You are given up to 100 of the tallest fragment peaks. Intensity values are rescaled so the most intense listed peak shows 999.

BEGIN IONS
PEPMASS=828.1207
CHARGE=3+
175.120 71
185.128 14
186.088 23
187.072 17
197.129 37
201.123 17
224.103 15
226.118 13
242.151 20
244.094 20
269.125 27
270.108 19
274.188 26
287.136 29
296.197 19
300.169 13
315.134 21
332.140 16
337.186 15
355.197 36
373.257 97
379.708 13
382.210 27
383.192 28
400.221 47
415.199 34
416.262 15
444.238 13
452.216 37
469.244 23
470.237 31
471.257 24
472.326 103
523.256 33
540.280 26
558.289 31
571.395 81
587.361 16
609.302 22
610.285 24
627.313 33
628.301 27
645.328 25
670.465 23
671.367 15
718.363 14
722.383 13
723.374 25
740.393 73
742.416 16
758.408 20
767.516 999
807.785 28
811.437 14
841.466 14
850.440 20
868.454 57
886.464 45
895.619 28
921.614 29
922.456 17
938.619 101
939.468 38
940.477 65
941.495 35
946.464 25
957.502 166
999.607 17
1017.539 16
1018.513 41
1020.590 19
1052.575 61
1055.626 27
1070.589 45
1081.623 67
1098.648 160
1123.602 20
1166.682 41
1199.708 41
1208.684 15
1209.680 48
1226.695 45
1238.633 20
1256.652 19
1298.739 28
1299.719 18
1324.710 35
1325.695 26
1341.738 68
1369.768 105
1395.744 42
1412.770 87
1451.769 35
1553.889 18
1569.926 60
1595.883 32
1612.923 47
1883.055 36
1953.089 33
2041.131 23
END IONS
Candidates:
- QGTLSASLQAIADQC[Carbamidomethyl]K[Carbamyl]PVVVVVR (confidence 0.90)
Precursor error: +1.2 ppm
Bond coverage: 20 of 22
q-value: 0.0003
Organism: Enterobacter cloacae
Observed mass: 2481.340 Da
Identified fragments:
ion	m/z
y7	767.516
b10	957.502
y9	1098.648
y4	472.326
y8	938.619
y3	373.257
y12	1412.770
y5	571.395
b8-H2O	740.393
y1	175.120
y11	1341.738
y9-NH3	1081.623
b10-NH3	940.477
b11-H2O	1052.575
b9-H2O	868.454
y10-NH3	1209.680
b4	400.221
b9	886.464
b11	1070.589
y12-NH3	1395.744
int PV	197.129
y11-NH3	1324.710
b7-H2O	627.313
b6	558.289
b3	287.136
b4-NH3	383.192
b3-H2O	269.125
b7-NH3	628.301
b4-H2O	382.210
b6-H2O	540.280
y2	274.188
b7	645.328
y6	670.465
b5-H2O	469.244
b2	186.088
int ADQ	315.134
int LQ	242.151
b8	758.408
int DQ	244.094
b13-H2O	1238.633
int PVV	296.197
b13	1256.652
b3-NH3	270.108
int LS	201.123
int AD	187.072
int C[Carbamidomethyl]K[Carbamyl]	332.140
y11(2+)	671.367
int AI	185.128

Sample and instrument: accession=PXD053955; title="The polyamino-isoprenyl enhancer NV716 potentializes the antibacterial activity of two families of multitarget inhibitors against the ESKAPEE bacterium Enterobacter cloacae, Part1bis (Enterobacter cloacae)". The sample was obtained from Enterobacter cloacae. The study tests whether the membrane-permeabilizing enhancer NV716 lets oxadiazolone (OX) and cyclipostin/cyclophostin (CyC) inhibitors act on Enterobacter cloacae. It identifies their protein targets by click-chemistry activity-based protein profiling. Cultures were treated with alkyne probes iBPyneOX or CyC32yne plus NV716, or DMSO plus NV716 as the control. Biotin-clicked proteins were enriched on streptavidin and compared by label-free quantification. The sample: strain: ATCC 23355; material: cell lysate; extract: streptavidin enrichment of click-labelled proteins. Digestion: trypsin. The mass spectrometer was Q Exactive Plus. The software merged each recognised isotope cluster into one peak at charge 1.